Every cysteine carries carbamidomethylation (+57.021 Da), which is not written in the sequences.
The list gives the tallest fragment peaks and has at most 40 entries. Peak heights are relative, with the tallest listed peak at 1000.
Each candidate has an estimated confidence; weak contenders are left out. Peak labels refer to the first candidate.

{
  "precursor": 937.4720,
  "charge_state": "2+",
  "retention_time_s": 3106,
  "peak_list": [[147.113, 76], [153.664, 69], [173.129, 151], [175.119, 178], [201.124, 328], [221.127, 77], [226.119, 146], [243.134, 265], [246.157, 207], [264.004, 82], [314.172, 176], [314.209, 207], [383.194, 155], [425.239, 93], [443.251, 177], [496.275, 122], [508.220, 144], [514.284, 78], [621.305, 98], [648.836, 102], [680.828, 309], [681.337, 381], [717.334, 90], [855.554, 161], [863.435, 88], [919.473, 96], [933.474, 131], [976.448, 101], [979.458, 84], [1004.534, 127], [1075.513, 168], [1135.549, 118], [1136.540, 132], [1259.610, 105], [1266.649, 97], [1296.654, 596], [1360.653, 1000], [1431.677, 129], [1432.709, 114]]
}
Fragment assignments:
- 175.119: y1 +R
- 246.157: y2 +A
- 508.220: y4 +M[Oxidation]D
- 621.305: y5 +I
- 933.474: y8 +AQL
- 1135.549: y10 +SD
- 1360.653: y12 +PQ
- 680.828: y12²⁺
- 1431.677: y13 +A
- 201.124: b2 +SL
- 314.209: b3 +L
- 443.251: b4 +E
- 514.284: b5 +A
- 1296.654: y12-CH4SO
- 648.836: y12-CH4SO²⁺
- 425.239: b4-H2O
- 496.275: b5-H2O
- 173.129: a2
- 226.119: internal-PQ
- 243.134: internal-LE
- 314.172: internal-LEA
Possible identities:
1. SLLEAPQSDAQLIM[Oxidation]DAR (prob. 99%)
Elemental formula: C78H132N22O29S
Calculated monoisotopic mass: 1872.9251 Da
Share of listed intensity explained: 68%
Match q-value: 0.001
Taxon: Craspedostauros australis

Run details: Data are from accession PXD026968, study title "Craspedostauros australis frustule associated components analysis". The sample analysed here came from Craspedostauros australis. Urea/DTT frustule extract or anion-exchange purified FACs run on 6% SDS-PAGE, bands or gel pieces excised, in-gel trypsin digest; nanoLC C18 (30 or 90 min gradient) on Q Exactive HF, DDA. The protease here was trypsin. MS instrument: Q Exactive HF.